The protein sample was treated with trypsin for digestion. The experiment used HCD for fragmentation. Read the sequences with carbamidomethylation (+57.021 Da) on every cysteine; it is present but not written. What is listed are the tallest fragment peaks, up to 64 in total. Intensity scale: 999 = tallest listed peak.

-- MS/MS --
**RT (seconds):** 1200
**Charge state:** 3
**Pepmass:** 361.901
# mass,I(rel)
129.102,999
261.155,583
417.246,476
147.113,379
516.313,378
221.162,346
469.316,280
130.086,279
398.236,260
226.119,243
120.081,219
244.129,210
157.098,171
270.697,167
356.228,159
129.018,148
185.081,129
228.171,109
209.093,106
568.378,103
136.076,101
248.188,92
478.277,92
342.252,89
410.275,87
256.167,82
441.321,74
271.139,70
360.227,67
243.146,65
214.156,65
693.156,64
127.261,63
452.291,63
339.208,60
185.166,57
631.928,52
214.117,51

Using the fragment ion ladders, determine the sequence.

The 3+ precursor at m/z 361.901 corresponds to a neutral mass of 1082.681 Da.

Start at 19.018 (water plus a proton) and follow the y series from the C-terminus:
y1 147.113: +128.095 = K
y2 261.155: +114.042 = N
y3 360.227: +99.072 = V
y4 417.246: +57.019 = G
y5 516.313: +99.067 = V
Whole peptide (MH+) minus the last y ion: 567.38 = a gap, left open

Reading from the N-terminal end, the b series starts at a proton (1.007):
b2 228.171: +227.164 = possibly K + V (order not shown)
b3 356.228: +128.057 = Q
b4 469.316: +113.088 = L/I
b5 568.378: +99.062 = V

What the steps support is <gap 227.164>QLVVGVNK; they leave the rest open. Leu and Ile weigh the same, so both are written L.

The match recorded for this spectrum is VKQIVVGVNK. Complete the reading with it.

Gap 227.164 -> VK (227.163)
The whole peptide comes to 1082.681 Da, against 1082.681 measured.

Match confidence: 99%
Labelled peaks:
- y1, 147.113
- y2, 261.155
- y3, 360.227
- y4, 417.246
- y5, 516.313
- b2, 228.171
- b3, 356.228
- b4, 469.316
- b5, 568.378
- y1-H2O, 129.102
- y1-NH3, 130.086
- y2-H2O, 243.146
- y2-NH3, 244.129
- b3-NH3, 339.208
- b4-NH3, 452.291
- a4, 441.321
- internal-VG, 157.098
- internal-VN, 214.117
- internal-VVG, 256.167
- internal-GVN, 271.139